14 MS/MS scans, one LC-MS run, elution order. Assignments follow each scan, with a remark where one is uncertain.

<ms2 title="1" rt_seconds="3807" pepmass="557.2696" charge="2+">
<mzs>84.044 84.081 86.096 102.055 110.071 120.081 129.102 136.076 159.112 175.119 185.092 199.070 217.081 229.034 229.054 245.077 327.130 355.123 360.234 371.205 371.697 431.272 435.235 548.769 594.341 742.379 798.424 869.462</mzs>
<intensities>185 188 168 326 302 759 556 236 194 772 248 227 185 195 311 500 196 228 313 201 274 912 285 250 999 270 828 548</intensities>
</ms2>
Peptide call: EDAGFYAGKR (very strong)
Calculated monoisotopic mass: 1112.5251 Da; Intensity explained: 61%; Neutral mass: 1112.525 Da
Ion assignments: {"175.119": "y1", "360.234": "y3", "431.272": "y4", "371.205": "y6(2+)", "798.424": "y7", "869.462": "y8", "435.235": "y8(2+)", "245.077": "b2", "355.123": "b4-H2O", "102.055": "a1", "217.081": "a2", "84.044": "Imm-E-H2O", "84.081": "Imm-K-NH3", "120.081": "Imm-F", "136.076": "Imm-Y"}

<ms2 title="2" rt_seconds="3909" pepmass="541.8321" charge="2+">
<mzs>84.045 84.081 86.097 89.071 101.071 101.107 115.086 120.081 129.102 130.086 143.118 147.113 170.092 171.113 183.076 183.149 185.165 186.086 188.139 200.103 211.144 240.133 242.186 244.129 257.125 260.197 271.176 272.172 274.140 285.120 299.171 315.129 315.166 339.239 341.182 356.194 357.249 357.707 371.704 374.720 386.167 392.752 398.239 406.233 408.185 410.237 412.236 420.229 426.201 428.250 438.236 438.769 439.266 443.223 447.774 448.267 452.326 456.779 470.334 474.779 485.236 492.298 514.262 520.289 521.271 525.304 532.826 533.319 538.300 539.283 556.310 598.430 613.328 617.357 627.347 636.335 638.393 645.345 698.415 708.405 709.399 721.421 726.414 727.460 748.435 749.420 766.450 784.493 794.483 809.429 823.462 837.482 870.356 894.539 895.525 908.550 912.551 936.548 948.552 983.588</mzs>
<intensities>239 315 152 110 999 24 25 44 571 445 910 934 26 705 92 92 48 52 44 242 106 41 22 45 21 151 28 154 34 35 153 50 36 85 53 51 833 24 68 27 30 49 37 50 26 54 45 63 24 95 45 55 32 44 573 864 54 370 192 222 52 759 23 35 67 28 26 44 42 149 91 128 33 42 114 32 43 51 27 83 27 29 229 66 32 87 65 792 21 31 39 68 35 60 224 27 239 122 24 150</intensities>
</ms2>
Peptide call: VAQGEKLPLK (very strong)
Calculated monoisotopic mass: 1081.6495 Da; Intensity explained: 82%; Neutral mass: 1081.650 Da
Ion assignments: {"147.113": "y1", "260.197": "y2", "357.249": "y3", "470.334": "y4", "598.430": "y5", "784.493": "y7", "392.752": "y7(2+)", "912.551": "y8", "456.779": "y8(2+)", "983.588": "y9", "492.298": "y9(2+)", "171.113": "b2", "299.171": "b3", "356.194": "b4", "485.236": "b5", "613.328": "b6", "726.414": "b7", "823.462": "b8", "412.236": "b8(2+)", "936.548": "b9", "129.102": "y1-H2O", "130.086": "y1-NH3", "242.186": "y2-H2O", "339.239": "y3-H2O", "452.326": "y4-H2O", "894.539": "y8-H2O", "895.525": "y8-NH3", "447.774": "y8-H2O(2+)", "448.267": "y8-NH3(2+)", "708.405": "b7-H2O", "143.118": "a2", "271.176": "a3", "698.415": "a7", "908.550": "a9", "532.826": "precursor-H2O(2+)", "533.319": "precursor-NH3(2+)", "183.149": "int LP-CO", "186.086": "int QG", "200.103": "int AQ", "211.144": "int LP", "257.125": "int AQG", "315.129": "int QGE", "315.166": "int GEK", "386.167": "int AQGE", "428.250": "int GEKL", "443.223": "int QGEK", "84.045": "Imm-E-H2O", "84.081": "Imm-K-NH3", "86.097": "Imm-L/I", "101.071": "Imm-Q", "101.107": "Imm-K"}

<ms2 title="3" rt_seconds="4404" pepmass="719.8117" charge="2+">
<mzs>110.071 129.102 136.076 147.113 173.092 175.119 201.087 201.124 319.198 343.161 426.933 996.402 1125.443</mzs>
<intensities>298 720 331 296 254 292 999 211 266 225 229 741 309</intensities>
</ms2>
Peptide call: AEIEC(cam)DC(cam)LETAK (strong)
Calculated monoisotopic mass: 1437.6116 Da; Intensity explained: 73%; Neutral mass: 1437.609 Da
Ion assignments: {"147.113": "y1", "319.198": "y3", "996.402": "y8", "1125.443": "y9", "201.087": "b2", "129.102": "y1-H2O", "201.124": "y2-NH3", "173.092": "a2"}

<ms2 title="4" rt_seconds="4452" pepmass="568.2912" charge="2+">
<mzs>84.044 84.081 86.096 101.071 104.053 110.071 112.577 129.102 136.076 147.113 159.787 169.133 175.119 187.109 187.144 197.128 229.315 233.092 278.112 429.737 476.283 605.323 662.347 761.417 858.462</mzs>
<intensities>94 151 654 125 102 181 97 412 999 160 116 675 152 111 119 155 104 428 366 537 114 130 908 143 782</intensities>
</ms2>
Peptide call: YNPVGESTLR (very strong)
Calculated monoisotopic mass: 1134.5669 Da; Intensity explained: 73%; Neutral mass: 1134.568 Da
Ion assignments: {"175.119": "y1", "476.283": "y4", "605.323": "y5", "662.347": "y6", "761.417": "y7", "858.462": "y8", "429.737": "y8(2+)", "278.112": "b2", "169.133": "int PV-CO", "197.128": "int PV", "84.044": "Imm-E-H2O", "86.096": "Imm-L/I", "136.076": "Imm-Y"}

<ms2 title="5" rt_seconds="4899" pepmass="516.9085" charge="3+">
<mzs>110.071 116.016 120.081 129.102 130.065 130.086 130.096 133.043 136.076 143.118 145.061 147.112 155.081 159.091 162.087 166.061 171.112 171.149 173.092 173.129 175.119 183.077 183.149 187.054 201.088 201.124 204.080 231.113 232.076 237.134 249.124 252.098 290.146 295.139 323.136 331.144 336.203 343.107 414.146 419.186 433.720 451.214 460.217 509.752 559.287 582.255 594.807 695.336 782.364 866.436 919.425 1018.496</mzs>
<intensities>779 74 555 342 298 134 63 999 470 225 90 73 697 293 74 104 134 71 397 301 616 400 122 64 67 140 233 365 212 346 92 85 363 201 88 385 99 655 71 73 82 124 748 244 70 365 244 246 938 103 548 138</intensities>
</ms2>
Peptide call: EAC(cam)AVVHSIYEDR (very strong)
Calculated monoisotopic mass: 1547.7038 Da; Intensity explained: 72%; Neutral mass: 1547.704 Da
Ion assignments: {"175.119": "y1", "290.146": "y2", "419.186": "y3", "582.255": "y4", "695.336": "y5", "782.364": "y6", "919.425": "y7", "460.217": "y7(2+)", "1018.496": "y8", "509.752": "y8(2+)", "559.287": "y9(2+)", "594.807": "y10(2+)", "201.088": "b2", "451.214": "y7-H2O(2+)", "183.077": "b2-H2O", "343.107": "b3-H2O", "414.146": "b4-H2O", "173.092": "a2", "143.118": "int AV-CO", "171.112": "int AV", "173.129": "int SI-CO", "201.124": "int SI", "204.080": "int AC(cam)-CO", "232.076": "int AC(cam)", "237.134": "int VH", "331.144": "int C(cam)AV", "336.203": "int VVH", "110.071": "Imm-H", "133.043": "Imm-C(cam)", "136.076": "Imm-Y"}

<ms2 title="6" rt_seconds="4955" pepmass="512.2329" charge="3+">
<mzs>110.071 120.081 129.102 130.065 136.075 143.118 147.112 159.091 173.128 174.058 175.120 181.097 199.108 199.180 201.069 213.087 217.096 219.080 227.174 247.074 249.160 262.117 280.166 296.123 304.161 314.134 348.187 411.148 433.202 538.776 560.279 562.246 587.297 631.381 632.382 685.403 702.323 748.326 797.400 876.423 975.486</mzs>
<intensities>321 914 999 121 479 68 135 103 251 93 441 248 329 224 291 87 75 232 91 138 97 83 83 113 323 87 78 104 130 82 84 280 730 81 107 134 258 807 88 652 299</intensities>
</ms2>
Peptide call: MDDPTVKWEEER (very strong)
Calculated monoisotopic mass: 1533.6770 Da; Intensity explained: 52%; Neutral mass: 1533.677 Da
Ion assignments: {"175.120": "y1", "304.161": "y2", "433.202": "y3", "562.246": "y4", "748.326": "y5", "876.423": "y6", "975.486": "y7", "538.776": "y8(2+)", "587.297": "y9(2+)", "702.323": "y11(2+)", "247.074": "b2", "219.080": "a2", "181.097": "int PT-H2O", "199.108": "int PT", "213.087": "int DP", "296.123": "int DPT-H2O", "314.134": "int DPT", "159.091": "Imm-W"}

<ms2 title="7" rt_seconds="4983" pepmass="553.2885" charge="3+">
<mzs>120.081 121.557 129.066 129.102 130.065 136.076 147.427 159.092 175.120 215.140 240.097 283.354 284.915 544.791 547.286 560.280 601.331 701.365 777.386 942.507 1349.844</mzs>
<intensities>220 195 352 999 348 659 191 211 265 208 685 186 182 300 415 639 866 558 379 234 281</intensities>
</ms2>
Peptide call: QQAELEIDREGLTR (strong)
Calculated monoisotopic mass: 1656.8431 Da; Intensity explained: 40%; Neutral mass: 1656.844 Da
Ion assignments: {"175.120": "y1", "544.791": "y9(2+)", "601.331": "y10(2+)", "701.365": "y12(2+)", "942.507": "y8-NH3", "240.097": "b2-NH3", "547.286": "precursor-H2O(3+)"}

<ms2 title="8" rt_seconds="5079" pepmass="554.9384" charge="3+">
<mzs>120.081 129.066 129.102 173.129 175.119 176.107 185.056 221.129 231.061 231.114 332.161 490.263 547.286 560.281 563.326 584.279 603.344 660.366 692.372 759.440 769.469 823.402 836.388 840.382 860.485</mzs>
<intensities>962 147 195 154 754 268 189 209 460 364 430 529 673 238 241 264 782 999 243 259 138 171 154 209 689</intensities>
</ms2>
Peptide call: RPTNDQQMEQFIR (strong)
Calculated monoisotopic mass: 1661.7944 Da; Intensity explained: 29%; Neutral mass: 1661.793 Da
Ion assignments: {"175.119": "y1", "563.326": "y4", "692.372": "y5", "823.402": "y6", "584.279": "b5", "840.382": "b7", "120.081": "Imm-F"}

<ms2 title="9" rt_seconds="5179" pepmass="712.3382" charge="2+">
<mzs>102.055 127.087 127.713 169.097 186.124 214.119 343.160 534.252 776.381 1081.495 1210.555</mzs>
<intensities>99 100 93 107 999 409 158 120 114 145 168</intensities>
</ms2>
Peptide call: NVETFEINNDTK (weak)
Neutral mass: 1422.662 Da
Ion assignments: {"1081.495": "y9", "1210.555": "y10", "214.119": "b2", "343.160": "b3", "186.124": "a2", "102.055": "Imm-E"}

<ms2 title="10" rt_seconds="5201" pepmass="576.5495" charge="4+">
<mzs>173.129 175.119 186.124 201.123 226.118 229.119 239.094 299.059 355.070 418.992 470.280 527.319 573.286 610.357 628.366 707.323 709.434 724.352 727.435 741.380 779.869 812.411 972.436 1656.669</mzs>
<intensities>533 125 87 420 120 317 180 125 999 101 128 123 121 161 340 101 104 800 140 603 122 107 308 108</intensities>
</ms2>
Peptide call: GKVELTVEPAGIHC(cam)APANFHR (very strong)
Calculated monoisotopic mass: 2302.1641 Da; Intensity explained: 66%; Neutral mass: 2302.169 Da
Ion assignments: {"175.119": "y1", "573.286": "y4", "741.380": "y6", "812.411": "y7", "724.352": "y13(2+)", "186.124": "b2", "527.319": "b5", "628.366": "b6", "727.435": "b7", "779.869": "y14-H2O(2+)", "610.357": "b6-H2O", "173.129": "int TV-CO", "201.123": "int TV", "226.118": "int PAG", "229.119": "int VE"}

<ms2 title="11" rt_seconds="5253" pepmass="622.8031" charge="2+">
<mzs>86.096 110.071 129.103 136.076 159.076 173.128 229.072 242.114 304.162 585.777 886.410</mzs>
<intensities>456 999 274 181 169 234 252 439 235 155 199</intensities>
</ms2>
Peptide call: SATVATC(cam)YLMK (weak)
Neutral mass: 1243.592 Da
Ion assignments: {"886.410": "y7", "159.076": "b2", "129.103": "y1-H2O", "242.114": "b3-H2O", "86.096": "Imm-L/I", "136.076": "Imm-Y"}

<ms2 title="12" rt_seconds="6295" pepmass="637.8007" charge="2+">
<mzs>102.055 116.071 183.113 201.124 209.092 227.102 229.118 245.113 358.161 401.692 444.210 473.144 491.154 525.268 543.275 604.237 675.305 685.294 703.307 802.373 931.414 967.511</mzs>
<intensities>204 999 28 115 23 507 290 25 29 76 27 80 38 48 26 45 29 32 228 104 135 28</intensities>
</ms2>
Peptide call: C(cam)SAGDLVVEVEP (very strong)
Calculated monoisotopic mass: 1273.5860 Da; Intensity explained: 91%; Neutral mass: 1273.587 Da
Ion assignments: {"116.071": "y1", "245.113": "y2", "491.154": "b5", "604.237": "b6", "703.307": "b7", "802.373": "b8", "931.414": "b9", "227.102": "y2-H2O", "473.144": "b5-H2O", "685.294": "b7-H2O", "201.124": "int DL-CO", "229.118": "int DL", "358.161": "int EVE", "102.055": "Imm-E"}

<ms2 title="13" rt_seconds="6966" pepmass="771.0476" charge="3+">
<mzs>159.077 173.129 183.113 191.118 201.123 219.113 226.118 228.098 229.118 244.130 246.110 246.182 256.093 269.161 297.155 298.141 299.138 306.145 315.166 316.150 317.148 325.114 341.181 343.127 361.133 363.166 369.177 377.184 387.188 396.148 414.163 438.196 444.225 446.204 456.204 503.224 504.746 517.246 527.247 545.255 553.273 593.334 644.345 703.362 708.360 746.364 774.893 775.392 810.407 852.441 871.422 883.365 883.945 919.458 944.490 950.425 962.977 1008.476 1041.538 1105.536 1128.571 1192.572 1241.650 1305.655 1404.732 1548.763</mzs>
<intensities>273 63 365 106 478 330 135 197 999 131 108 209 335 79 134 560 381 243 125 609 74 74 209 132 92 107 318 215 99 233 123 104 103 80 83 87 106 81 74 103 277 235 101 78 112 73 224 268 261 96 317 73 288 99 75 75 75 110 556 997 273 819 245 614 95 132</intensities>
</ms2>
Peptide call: LDSASAFAGSVISPHYDSLM(ox)VK (very strong)
Calculated monoisotopic mass: 2310.1202 Da; Intensity explained: 79%; Neutral mass: 2310.121 Da
Ion assignments: {"246.182": "y2", "593.334": "y5", "708.360": "y6", "871.422": "y7", "1008.476": "y8", "504.746": "y8(2+)", "1105.536": "y9", "553.273": "y9(2+)", "1192.572": "y10", "1305.655": "y11", "1404.732": "y12", "1548.763": "y14", "774.893": "y14(2+)", "810.407": "y15(2+)", "883.945": "y16(2+)", "919.458": "y17(2+)", "962.977": "y18(2+)", "229.118": "b2", "316.150": "b3", "387.188": "b4", "545.255": "b6", "944.490": "y8-CH4SO", "1041.538": "y9-CH4SO", "1128.571": "y10-CH4SO", "1241.650": "y11-CH4SO", "298.141": "b3-H2O", "369.177": "b4-H2O", "456.204": "b5-H2O", "527.247": "b6-H2O", "201.123": "a2", "159.077": "int SA", "191.118": "int AF-CO", "219.113": "int AF", "226.118": "int GSV-H2O", "228.098": "int SAS-H2O", "244.130": "int GSV", "246.110": "int SAS", "306.145": "int SAF", "315.166": "int AGSV", "317.148": "int SASA", "361.133": "int DSAS", "363.166": "int FAGS", "377.184": "int ASAF", "775.392": "y14(2+) 13C"}

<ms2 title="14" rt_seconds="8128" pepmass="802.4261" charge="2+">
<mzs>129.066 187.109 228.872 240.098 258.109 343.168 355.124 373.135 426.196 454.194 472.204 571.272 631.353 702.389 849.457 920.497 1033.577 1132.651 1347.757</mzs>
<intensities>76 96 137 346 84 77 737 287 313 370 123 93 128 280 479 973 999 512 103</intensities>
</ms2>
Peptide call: EQDVVIAFASALNAR (very strong)
Calculated monoisotopic mass: 1602.8366 Da; Intensity explained: 88%; Neutral mass: 1602.838 Da
Ion assignments: {"631.353": "y6", "702.389": "y7", "849.457": "y8", "920.497": "y9", "1033.577": "y10", "1132.651": "y11", "258.109": "b2", "373.135": "b3", "472.204": "b4", "571.272": "b5", "343.168": "y3-NH3", "240.098": "b2-H2O", "355.124": "b3-H2O", "454.194": "b4-H2O"}

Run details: The sample is from Caenorhabditis elegans. The study asks how C. elegans encodes a learned salt concentration, and seeks neuronal targets of the kinase PKC-1. Neuron-specific proteins were biotinylated by pan-neuronal TurboID and enriched with streptavidin. Total and phosphopeptide profiles were then compared between pkc-1 loss-of-function mutants and worms expressing gain-of-function pkc-1 pan-neuronally, in triplicate. Young adult worms sonicated in PTS buffer; biotinylated proteins enriched on streptavidin agarose; reduced, alkylated, trypsin digested, detergent removed, C18 desalted. Recorded for this sample: material: whole animals, neuronal proteins labelled by TurboID; genotype: pkc-1(nj3) loss of function; pan-neuronal TurboID; time: young adult; extract: streptavidin-enriched proteins, total peptides. The digest was prepared with trypsin. The fragmentation method was HCD, and the measurements were made on Q Exactive HF.